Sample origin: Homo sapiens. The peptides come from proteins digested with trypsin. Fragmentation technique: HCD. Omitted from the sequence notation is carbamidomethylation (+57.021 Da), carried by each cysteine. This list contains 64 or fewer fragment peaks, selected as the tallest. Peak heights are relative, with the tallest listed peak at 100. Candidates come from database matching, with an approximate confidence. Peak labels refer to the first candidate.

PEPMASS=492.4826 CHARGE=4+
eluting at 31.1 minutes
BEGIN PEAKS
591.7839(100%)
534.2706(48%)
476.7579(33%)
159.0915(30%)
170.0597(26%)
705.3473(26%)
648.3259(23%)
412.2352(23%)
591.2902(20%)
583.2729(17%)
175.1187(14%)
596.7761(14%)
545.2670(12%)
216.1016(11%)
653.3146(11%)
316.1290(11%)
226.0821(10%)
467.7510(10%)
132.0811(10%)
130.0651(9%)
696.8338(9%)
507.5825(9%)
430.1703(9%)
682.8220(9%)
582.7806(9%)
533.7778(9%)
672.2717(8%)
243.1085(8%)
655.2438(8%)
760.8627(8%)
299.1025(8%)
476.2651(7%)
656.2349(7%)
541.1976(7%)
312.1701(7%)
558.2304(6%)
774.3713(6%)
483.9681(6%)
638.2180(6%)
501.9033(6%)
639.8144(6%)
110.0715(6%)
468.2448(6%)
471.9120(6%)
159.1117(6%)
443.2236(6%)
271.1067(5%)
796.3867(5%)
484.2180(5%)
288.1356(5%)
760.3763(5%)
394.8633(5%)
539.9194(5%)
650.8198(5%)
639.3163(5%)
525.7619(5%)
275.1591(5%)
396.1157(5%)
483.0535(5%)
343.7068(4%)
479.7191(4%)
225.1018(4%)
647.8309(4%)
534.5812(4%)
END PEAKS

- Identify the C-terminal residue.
  That is arginine (R).

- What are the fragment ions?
  y1 +R = 175.1187, y5 2+ = 343.7068, y6 2+ +H = 412.2352, y6 3+ = 275.1591, y7 2+ +Q[Deamidated] = 476.7579, y8 2+ +D = 534.2706, y9 2+ +D = 591.7839, y10 2+ +I = 648.3259, y11 2+ +N = 705.3473, b2 +WE = 316.1290, b3 +N = 430.1703, b4 +Q = 558.2304, b5 +N = 672.2717, y7-NH3 2+ = 468.2448, y8-NH3 2+ = 525.7619, y9-H2O 2+ = 582.7806, y9-NH3 2+ = 583.2729, y10-H2O 2+ = 639.3163, y10-NH3 2+ = 639.8144, y11-NH3 2+ = 696.8338, y12-H2O 2+ = 760.3763, y12-NH3 2+ = 760.8627, b5-NH3 = 655.2438, a2 = 288.1356, int NQ = 243.1085, Imm-H = 110.0715, Imm-W = 159.0915

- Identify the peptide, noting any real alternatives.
  #1 WENQNIDDQ[Deamidated]HQNLRR	95%

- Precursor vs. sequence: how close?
  Since the calculated m/z is 492.4833, the error works out to -1.4 ppm.